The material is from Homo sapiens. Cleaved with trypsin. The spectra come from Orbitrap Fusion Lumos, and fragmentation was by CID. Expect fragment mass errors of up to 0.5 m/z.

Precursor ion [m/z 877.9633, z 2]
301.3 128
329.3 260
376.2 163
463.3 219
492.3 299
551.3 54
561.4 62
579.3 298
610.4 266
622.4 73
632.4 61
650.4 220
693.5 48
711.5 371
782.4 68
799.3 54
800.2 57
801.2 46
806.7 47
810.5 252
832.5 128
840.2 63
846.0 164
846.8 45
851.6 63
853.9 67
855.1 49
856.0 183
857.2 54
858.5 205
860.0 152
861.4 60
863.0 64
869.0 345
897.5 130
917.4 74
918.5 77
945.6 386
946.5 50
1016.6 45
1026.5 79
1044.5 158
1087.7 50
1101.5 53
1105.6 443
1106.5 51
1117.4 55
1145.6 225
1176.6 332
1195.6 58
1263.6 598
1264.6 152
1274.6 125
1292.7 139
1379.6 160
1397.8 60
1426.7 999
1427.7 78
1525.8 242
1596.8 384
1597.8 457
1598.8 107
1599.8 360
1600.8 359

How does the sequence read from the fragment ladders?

Since the precursor at m/z 877.9633 has charge 2+, its neutral mass is 1753.912 Da.

y ladder (C-terminus first), start = water + proton (19.018):
y1 376.2: +357.2 = K(+229.16)
y2 463.3: +87.1 = S
y3 610.4: +147.1 = F
y4 711.5: +101.1 = T
y5 858.5: +147.0 = F
y6 945.6: +87.1 = S
y7 1105.6: +160.0 = C(+57.02)
y8 1176.6: +71.0 = A
y9 1263.6: +87.0 = S
y10 1426.7: +163.1 = Y
Going from the last y ion to the whole peptide (MH+): 328.2 = V with the terminal +229.16

We read the b series from the N-terminus, starting from a proton (1.007):
b1 329.3: +328.3 = V with the terminal +229.16
b2 492.3: +163.0 = Y
b3 579.3: +87.0 = S
b4 650.4: +71.1 = A
b5 810.5: +160.1 = C(+57.02)
b6 897.5: +87.0 = S
b7 1044.5: +147.0 = F
b8 1145.6: +101.1 = T
b9 1292.7: +147.1 = F
b10 1379.6: +86.9 = S
How far from the last b ion to MH+ minus water? 357.3 = K(+229.16)

It matches (tmt)-VYSAC(cam)SFTFSK(tmt), which is 1753.911 Da by calculation.

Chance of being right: 0.99
Assignments: 301.3 is a1, 329.3 is b1, 376.2 is y1, 463.3 is y2, 492.3 is b2, 551.3 is a3, 561.4 is b3-H2O, 579.3 is b3, 610.4 is y3, 622.4 is a4, 650.4 is b4, 693.5 is y4-H2O, 711.5 is y4, 782.4 is a5, 810.5 is b5, 858.5 is y5, 869.0 is precursor-H2O 2+, 897.5 is b6, 945.6 is y6, 946.5 is y6 13C, 1016.6 is a7, 1026.5 is b7-H2O, 1044.5 is b7, 1105.6 is y7, 1106.5 is y7 13C, 1145.6 is b8, 1176.6 is y8, 1263.6 is y9, 1264.6 is y9 13C, 1274.6 is b9-H2O, 1292.7 is b9, 1379.6 is b10, 1426.7 is y10, 1427.7 is y10 13C